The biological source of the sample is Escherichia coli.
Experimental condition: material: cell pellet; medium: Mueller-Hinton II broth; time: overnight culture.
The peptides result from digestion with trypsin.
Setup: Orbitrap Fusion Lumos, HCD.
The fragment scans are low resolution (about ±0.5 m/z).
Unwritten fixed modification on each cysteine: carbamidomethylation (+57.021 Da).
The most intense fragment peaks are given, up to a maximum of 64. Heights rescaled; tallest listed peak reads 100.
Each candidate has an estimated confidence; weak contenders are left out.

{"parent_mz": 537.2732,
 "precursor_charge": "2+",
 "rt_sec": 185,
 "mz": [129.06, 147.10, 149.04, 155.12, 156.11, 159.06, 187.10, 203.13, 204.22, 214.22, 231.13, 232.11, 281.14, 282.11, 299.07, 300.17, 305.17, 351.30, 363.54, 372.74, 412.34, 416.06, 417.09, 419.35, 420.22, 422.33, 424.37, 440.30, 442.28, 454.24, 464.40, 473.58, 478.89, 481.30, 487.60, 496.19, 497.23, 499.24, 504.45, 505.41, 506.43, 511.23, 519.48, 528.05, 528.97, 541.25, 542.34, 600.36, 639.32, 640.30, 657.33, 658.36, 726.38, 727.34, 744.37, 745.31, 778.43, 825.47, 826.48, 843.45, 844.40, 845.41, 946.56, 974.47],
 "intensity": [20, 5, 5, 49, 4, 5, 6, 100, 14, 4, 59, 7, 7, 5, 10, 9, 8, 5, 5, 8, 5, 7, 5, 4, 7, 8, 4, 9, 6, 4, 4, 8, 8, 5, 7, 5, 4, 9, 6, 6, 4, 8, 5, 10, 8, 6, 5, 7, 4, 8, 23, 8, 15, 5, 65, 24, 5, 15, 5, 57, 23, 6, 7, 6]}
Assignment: VMVSGTGHTGK - 0.99
Modifications: none
Chemical formula: C44H76N14O15S
Mass error: -1.6 ppm
Bond coverage: 9 of 10
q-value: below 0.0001
Source protein: Putative selenoprotein YdfZ (ydfZ, P64465)
Residues: 17-27
Taxon: Escherichia coli
Stretches of unproven order: T9-G10
Matched peaks: 147.10: y1; 305.17: y3; 442.28: y4; 499.24: y5; 600.36: y6; 657.33: y7; 744.37: y8; 372.74: y8++; 843.45: y9; 422.33: y9++; 974.47: y10; 231.13: b2; 129.06: y1-H2O; 187.10: y2-NH3; 481.30: y5-H2O; 639.32: y7-H2O; 640.30: y7-NH3; 726.38: y8-H2O; 825.47: y9-H2O; 203.13: a2; 528.05: parent-H2O++; 658.36: y7 M+1; 745.31: y8 M+1; 844.40: y9 M+1